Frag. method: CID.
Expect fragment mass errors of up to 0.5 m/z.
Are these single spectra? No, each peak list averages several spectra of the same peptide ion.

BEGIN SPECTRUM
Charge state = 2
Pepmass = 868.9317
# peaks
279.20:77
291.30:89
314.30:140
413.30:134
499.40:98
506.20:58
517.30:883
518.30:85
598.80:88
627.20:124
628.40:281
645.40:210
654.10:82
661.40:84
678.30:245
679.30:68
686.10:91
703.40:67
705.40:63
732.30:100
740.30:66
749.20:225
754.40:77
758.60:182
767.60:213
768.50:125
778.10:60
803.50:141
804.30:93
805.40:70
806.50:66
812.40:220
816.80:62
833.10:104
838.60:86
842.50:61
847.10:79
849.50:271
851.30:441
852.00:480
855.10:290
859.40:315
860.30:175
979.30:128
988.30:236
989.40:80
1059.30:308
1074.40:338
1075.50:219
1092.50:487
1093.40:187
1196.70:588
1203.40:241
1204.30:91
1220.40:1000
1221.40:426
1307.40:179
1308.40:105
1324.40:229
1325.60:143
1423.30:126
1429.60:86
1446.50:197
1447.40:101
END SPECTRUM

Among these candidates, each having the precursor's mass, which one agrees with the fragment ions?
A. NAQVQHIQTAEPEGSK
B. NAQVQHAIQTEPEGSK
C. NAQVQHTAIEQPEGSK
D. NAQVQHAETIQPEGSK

Chosen: D (NAQVQHAETIQPEGSK). b and y ions that find a matching peak: 13 for A, 15 for B, 15 for C and 20 for D.

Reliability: 99%
Assignments: 1220.40 b_11, 517.30 y_5, 1196.70 y_11, 1092.50 b_10, 1221.40 b_11 iso1, 1074.40 b_10-H2O, 859.40 y_8, 1059.30 y_10, 678.30 b_6, 1203.40 b_11-NH3, 988.30 y_9, 1324.40 y_12, 749.20 b_7, 645.40 y_6, 1446.50 b_13, 1093.40 b_10 iso1, 758.60 y_7, 860.30 y_8 iso1, 1325.60 y_12 iso1, 314.30 b_3, 413.30 b_4, 979.30 b_9, 627.20 y_6-H2O, 1447.40 b_13 iso1, 732.30 b_7-NH3, 1204.30 b_11-NH3 iso1, 291.30 y_3, 598.80 y_11++, 1429.60 b_13-NH3, 518.30 y_5 iso1, 661.40 b_6-NH3, 989.40 y_9 iso1, 679.30 b_6 iso1, 703.40 y_13-H2O++, 740.30 y_7-H2O, 842.50 y_8-NH3